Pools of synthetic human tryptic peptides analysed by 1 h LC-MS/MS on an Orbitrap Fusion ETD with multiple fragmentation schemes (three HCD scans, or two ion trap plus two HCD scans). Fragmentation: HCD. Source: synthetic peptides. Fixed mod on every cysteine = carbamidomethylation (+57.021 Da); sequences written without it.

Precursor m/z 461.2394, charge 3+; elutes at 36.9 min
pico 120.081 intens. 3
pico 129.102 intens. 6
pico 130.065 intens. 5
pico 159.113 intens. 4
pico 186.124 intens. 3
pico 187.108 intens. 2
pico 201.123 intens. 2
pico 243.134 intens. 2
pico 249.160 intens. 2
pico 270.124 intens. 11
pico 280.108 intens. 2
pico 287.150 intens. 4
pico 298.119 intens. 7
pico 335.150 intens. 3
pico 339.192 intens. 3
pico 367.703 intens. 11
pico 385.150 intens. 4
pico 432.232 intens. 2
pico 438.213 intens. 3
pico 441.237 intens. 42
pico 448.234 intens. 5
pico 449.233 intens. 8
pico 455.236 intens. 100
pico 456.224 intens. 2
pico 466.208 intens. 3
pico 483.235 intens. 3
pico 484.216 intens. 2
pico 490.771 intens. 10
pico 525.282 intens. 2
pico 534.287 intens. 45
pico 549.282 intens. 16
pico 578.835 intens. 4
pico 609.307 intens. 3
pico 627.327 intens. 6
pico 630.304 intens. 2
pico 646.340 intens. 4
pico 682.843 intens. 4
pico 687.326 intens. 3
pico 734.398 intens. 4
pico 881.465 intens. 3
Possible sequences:
1) QWSVFGKTLCR (0.99)
Modifications: only the fixed ones | Chemical formula: C62H96N18O16S | Precursor error: -0.6 ppm | Observed mass: 1380.696 Da | Stretches of unproven order: C10-R11
Annotation: 120.081 -> immonium F | 159.113 -> internal-SV-CO | 186.124 -> internal-GK | 187.108 -> internal-SV | 287.150 -> a2 | 298.119 -> b2-NH3 | 335.150 -> y2 | 339.192 -> y5^2 | 367.703 -> y6^2 | 385.150 -> b3-NH3 | 432.232 -> y7-H2O^2 | 441.237 -> y7^2 | 448.234 -> y3 | 455.236 -> prec-H2O^3 | 483.235 -> b4-H2O | 484.216 -> b4-NH3 | 490.771 -> y8^2 | 525.282 -> y9-H2O^2 | 534.287 -> y9^2 | 549.282 -> y4 | 627.327 -> y10^2 | 630.304 -> b5-H2O | 687.326 -> b6-H2O | 734.398 -> y6 | 881.465 -> y7